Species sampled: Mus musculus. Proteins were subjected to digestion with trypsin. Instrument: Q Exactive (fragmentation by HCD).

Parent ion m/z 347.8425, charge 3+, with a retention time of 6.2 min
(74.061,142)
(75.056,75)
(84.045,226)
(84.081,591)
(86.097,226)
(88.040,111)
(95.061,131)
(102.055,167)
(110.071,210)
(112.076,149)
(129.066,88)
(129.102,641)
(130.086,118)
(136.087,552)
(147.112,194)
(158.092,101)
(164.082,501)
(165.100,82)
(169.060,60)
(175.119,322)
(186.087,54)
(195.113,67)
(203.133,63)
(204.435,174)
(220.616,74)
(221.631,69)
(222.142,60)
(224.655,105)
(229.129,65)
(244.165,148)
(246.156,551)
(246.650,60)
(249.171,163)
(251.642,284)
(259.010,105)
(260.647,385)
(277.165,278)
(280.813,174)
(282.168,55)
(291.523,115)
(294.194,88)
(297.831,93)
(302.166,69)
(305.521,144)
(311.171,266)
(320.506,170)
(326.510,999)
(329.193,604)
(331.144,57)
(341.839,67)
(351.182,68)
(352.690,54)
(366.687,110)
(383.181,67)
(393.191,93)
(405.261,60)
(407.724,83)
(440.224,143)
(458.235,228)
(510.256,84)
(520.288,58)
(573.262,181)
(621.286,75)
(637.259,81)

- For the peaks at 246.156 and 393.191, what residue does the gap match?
  The gap comes to 147.035. The residue that fits is methionine (M) with oxidation, residue mass 147.035.

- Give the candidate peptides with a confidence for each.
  {"(+26)-HLKDEM(ox)AR": "probable, 90%"}

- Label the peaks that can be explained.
  326.51: precursor-CH4SO+++, 329.19: y3-CH4SO, 84.08: imm K-NH3, 136.09: a1, 246.16: y2, 164.08: b1, 260.65: b4++, 175.12: y1, 251.64: b4-H2O++, 277.17: b2, 458.24: y4-CH4SO, 84.05: imm E-H2O, 86.10: imm L/I, 110.07: imm H, 573.26: y5-CH4SO, 102.06: imm E, 249.17: a2, 88.04: imm D, 158.09: y1-NH3, 393.19: y3, 637.26: y5, 351.18: y6-CH4SO++, 341.84: precursor-H2O+++, 383.18: y6++, 229.13: y2-NH3, 203.13: b3++, 405.26: b3, 520.29: b4

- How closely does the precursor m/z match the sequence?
  Taking 347.8430 as the calculated m/z, the error equals -1.6 ppm.

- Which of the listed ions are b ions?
  b1, b2, b3 and b4.